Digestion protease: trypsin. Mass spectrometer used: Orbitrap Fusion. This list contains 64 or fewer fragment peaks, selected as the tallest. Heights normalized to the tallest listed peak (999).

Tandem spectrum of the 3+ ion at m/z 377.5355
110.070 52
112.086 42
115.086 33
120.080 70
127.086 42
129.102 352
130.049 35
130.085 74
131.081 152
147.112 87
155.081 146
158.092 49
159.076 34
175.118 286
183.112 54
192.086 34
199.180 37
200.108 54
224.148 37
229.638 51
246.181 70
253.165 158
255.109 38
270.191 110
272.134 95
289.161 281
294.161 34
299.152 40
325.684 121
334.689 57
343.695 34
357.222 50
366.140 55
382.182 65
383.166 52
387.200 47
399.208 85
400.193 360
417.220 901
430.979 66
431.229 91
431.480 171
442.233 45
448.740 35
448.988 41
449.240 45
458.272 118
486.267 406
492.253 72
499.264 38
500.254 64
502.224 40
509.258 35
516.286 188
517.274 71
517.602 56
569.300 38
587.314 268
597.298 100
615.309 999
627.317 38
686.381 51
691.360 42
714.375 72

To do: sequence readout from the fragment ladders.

Precursor at m/z 377.5355 and 3+, hence neutral mass 1129.585 Da.

y series | from C-terminus | start H2O + H+ (19.018):
y1 175.118: +156.100 = R
y2 289.161: +114.043 = N
y3 417.220: +128.059 = Q
y4 516.286: +99.066 = V
From the final y ion to the whole peptide (MH+): 614.31 = an unassigned stretch

b series read N-terminus first; origin at a proton (1.007):
b2 270.191: +269.184 = possibly L/I + R
b3 357.222: +87.031 = S
b4 486.267: +129.045 = E
b5 615.309: +129.042 = E
b6 714.375: +99.066 = V
Last b ion to MH+ minus water: 398.21 = an unassigned stretch

The steps fix {269.184}SEEVQNR, where a mass stands for residues that they leave open.

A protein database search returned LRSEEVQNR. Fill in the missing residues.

The gap of 269.184 is LR, calculated 269.185.
Its calculated mass is 1129.584 Da, and the precursor gives 1129.585.

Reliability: 99%
Annotated peaks:
immonium R-NH3: 112.086
b2-NH3++: 127.086
y1-NH3: 158.092
y1: 175.118
b2-NH3: 253.165
b2: 270.191
y2-NH3: 272.134
y2: 289.161
b5-H2O++: 299.152
b3: 357.222
y3-H2O: 399.208
y3-NH3: 400.193
y3: 417.220
a4: 458.272
b4: 486.267
y4-NH3: 499.264
y8-H2O++: 500.254
internal RSEE: 502.224
y8++: 509.258
y4: 516.286
a5: 587.314
b5-H2O: 597.298
b5: 615.309
y5-H2O: 627.317
a6: 686.381
b6: 714.375